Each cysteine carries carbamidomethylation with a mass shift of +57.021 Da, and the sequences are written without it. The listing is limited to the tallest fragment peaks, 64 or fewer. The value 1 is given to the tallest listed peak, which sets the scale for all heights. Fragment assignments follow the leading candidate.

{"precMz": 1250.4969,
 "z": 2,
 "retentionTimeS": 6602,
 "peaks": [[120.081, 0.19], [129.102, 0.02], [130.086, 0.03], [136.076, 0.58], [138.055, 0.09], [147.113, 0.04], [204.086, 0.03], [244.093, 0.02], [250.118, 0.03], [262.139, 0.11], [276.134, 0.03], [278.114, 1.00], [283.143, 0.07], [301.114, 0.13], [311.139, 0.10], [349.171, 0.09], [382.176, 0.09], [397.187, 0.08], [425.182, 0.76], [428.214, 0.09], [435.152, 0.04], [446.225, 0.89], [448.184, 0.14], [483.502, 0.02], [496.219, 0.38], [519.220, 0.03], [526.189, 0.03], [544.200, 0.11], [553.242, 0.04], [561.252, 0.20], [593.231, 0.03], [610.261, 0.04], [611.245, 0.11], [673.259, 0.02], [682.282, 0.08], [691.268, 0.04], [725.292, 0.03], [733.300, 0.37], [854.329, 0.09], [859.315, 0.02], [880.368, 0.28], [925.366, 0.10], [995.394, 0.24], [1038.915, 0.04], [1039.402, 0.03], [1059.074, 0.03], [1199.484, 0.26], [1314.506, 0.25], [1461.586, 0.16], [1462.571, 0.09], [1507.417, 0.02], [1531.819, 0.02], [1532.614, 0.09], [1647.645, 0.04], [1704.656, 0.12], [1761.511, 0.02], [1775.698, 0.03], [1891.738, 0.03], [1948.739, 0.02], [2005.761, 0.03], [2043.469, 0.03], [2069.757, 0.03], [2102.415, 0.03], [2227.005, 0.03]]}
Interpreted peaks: {"y1 +K": 147.113, "y2 +D": 262.139, "y3 +S": 349.171, "y4 +P": 446.225, "y5 +D": 561.252, "y7 +GD": 733.300, "y8 +F": 880.368, "y9 +D": 995.394, "y11 +GF": 1199.484, "y12 +D": 1314.506, "y13 +F": 1461.586, "y14 +A": 1532.614, "y15 +D": 1647.645, "y16 +G": 1704.656, "y17 +A": 1775.698, "b2 +(carb)-AY": 278.114, "b3 +F": 425.182, "b4 +A": 496.219, "b5 +G": 553.242, "b6 +G": 610.261, "b7 +D": 725.292, "b11": 1039.402, "y1-H2O": 129.102, "y1-NH3": 130.086, "y4-H2O": 428.214, "a2": 250.118, "a3": 397.187, "int GDA": 244.093, "int FAG": 276.134, "int YF-CO": 283.143, "int AGGD": 301.114, "int YF": 311.139, "int YFA": 382.176, "int DGFD": 435.152, "F immonium": 120.081, "Y immonium": 136.076}
Proposed peptides:
1. (carb)-AYFAGGDAGDAFDGFDFGDDPSDK, probability 99%
PTMs: carbamylation on the N-terminus
Molecular formula: C110H142N26O42
Calculated mass: 2498.9775 Da
Precursor mass error: +0.7 ppm
Share of listed intensity explained: 84%
Protein match: Fibrinogen gamma chain (FGG, P02679)
Residues: 305-328
Protein's organism: Homo sapiens

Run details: Sampled organism(s): Homo sapiens. The data were collected using HCD fragmentation.